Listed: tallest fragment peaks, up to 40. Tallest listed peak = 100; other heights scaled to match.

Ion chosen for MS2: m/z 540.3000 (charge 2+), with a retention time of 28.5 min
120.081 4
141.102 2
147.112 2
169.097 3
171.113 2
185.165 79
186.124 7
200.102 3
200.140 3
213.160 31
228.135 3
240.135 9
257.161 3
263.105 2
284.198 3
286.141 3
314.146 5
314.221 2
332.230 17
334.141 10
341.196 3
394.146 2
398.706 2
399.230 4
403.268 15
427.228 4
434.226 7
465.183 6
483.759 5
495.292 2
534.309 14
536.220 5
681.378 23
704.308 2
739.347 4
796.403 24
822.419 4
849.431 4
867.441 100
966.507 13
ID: LVADFMAK[Carbamidomethyl]K
Reliability: moderate, 80%
Also possible: LVADFMAKK[Carbamidomethyl] (very low, 10%)
From protein: Alcohol dehydrogenase 1 (Adh1, P00329); Protein positions: 332-340; Taxon: Mus musculus; Measured neutral mass: 1078.585 Da
Assignments (top candidate):
147.112	y1
332.230	y2
403.268	y3
534.309	y4
681.378	y5
341.196	y5²⁺
796.403	y6
398.706	y6²⁺
867.441	y7
434.226	y7²⁺
966.507	y8
483.759	y8²⁺
213.160	b2
284.198	b3
399.230	b4
314.221	y2-H2O
849.431	y7-H2O
185.165	a2
171.113	int. VA
257.161	int. AK[Carbamidomethyl]
263.105	int. DF
286.141	int. VAD
334.141	int. ADF
394.146	int. DFM
465.183	int. ADFM
120.081	imm. F

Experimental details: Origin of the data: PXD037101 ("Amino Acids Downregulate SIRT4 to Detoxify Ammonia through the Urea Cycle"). Biological source: Mus musculus. Conditions of this sample: material: liver; extract: carbamyl-lysine peptide immunoenrichment. Enzyme used for proteolysis: trypsin. The measurements used Orbitrap Fusion Lumos as the mass spectrometer and HCD for fragmentation.